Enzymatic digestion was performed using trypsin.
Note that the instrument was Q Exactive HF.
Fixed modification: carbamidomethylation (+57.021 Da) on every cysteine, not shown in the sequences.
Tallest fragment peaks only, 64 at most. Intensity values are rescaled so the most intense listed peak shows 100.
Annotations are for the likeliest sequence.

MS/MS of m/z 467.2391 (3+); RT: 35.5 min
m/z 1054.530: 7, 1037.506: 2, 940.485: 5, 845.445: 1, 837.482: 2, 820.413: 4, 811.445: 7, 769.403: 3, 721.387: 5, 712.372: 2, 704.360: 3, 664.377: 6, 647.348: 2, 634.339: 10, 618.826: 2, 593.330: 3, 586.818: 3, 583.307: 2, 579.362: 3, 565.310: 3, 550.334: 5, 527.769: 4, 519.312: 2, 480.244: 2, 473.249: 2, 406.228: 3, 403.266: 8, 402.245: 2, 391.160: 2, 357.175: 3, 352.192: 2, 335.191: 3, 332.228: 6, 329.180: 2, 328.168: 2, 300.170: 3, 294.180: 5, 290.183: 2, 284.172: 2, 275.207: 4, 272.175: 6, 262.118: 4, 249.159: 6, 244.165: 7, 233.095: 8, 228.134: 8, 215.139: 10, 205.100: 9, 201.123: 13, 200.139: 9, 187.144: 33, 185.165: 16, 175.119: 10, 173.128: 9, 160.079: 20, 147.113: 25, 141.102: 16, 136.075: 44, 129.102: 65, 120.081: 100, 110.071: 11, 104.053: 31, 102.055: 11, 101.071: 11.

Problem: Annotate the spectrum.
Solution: y1 = 147.113, y2 = 275.207, y3 = 332.228, y4 = 403.266, y5 = 550.334, y6 = 664.377, y7 = 811.445, y7^2 = 406.228, y8 = 940.485, y9 = 1054.530, y9^2 = 527.769, b2 = 233.095, y1-H2O = 129.102, y6-NH3 = 647.348, y9-NH3 = 1037.506, b3-H2O = 328.168, a2 = 205.100, internal-TIN = 329.180, internal-INE = 357.175, internal-NEF = 391.160, Imm-E = 102.055, Imm-M = 104.053, Imm-F = 120.081

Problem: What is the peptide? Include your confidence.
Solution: MTINEFNFAGKK, probability 0.99

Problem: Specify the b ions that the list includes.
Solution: b2.